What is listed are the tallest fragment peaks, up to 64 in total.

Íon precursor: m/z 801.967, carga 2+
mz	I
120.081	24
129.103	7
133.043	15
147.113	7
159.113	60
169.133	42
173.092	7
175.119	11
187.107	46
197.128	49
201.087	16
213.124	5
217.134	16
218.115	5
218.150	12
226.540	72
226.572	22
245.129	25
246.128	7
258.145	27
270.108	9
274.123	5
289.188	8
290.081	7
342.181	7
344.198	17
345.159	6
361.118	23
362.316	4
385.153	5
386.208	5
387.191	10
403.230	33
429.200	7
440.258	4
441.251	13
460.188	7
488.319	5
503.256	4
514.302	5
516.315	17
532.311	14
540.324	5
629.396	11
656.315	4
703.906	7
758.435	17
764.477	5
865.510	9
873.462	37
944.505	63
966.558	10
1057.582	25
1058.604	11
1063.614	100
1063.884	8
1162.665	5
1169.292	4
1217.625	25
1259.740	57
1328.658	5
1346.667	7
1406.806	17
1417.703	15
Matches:
  VPFPVPTTYITVLR: high
Formula: C78H123N17O19; Theoretical neutral mass: 1601.9181 Da; Bonds covered: 9 of 13; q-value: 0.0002; Measured neutral mass: 1601.919 Da
Identified fragments:
120.08,imm(F)
169.13,a_2+
175.12,y_1+
197.13,b_2+
342.18,internal PFP
344.20,b_3+
441.25,b_4+
488.32,y_4+
532.31,y_9++
540.32,b_5+
703.91,y_12++
764.48,y_6+
865.51,y_7+
966.56,y_8+
1063.61,y_9+
1259.74,y_11+
1406.81,y_12+
Looks chimeric with: SVAEC[Carbamidomethyl]LADELINAAK, 2+, precursor 802.40. Ions: y_1+ 147.11, b_2+ 187.11, y_2+ 218.15, b_3+ 258.15, y_3+ 289.19, y_4+ 403.23, y_5+ 516.32, y_6+ 629.40, y_8+ 873.46, y_9+ 944.51, y_10+ 1057.58, y_11+ 1217.63, y_12+ 1346.67, y_13+ 1417.70

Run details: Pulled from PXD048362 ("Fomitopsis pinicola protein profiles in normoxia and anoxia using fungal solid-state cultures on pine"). This one is from Fomitopsis pinicola. The proteins had been digested by trypsin. MS instrument: Orbitrap Exploris 480.